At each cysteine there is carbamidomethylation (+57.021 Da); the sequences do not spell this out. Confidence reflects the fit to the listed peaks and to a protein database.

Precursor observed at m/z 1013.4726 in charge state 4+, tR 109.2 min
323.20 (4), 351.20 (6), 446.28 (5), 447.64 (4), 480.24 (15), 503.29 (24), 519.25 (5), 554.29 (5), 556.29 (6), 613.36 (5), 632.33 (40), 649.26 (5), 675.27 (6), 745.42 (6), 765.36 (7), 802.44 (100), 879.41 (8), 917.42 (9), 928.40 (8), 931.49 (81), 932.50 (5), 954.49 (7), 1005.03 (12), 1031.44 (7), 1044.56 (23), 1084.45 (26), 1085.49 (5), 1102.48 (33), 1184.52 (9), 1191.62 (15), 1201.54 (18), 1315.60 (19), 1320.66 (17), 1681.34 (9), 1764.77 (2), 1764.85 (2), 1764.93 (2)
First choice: ELAENCTVNAVNPGPVEGPMYASNSEEFLEGIEGWIK (probable)
Formula: C177H268N44O61S2 | Protein match: Ketoreductase domain-containing protein (SMACR_05535, A0A8S8ZXI2) | Neutral mass: 4049.861 Da | Residues the ladder does not order: E1-V8, P13-E26, W35-K37
Ion assignments: 446.28 (y3), 503.29 (y4), 632.33 (y5), 745.42 (y6), 802.44 (y7), 931.49 (y8), 1044.56 (y9), 1191.62 (y10), 1320.66 (y11), 917.42 (b8), 1031.44 (b9), 1102.48 (b10), 1201.54 (b11), 1315.60 (b12), 1084.45 (b10-H2O), 1184.52 (b11-NH3), 351.20 (int(PGPV)), 480.24 (int(PGPVE))

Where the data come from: The specimen is from Sordaria macrospora. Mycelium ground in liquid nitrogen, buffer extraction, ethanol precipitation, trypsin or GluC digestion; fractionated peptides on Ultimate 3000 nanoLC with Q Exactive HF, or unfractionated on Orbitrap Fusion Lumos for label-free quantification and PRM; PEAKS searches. Sample details: strain: R19027 (wild type); genotype: wild type; genome: PRJNA391581; material: mycelium; time: 7 days; medium: BMM liquid medium; method: trypsin digestion, pH 8. Digestion was done with trypsin.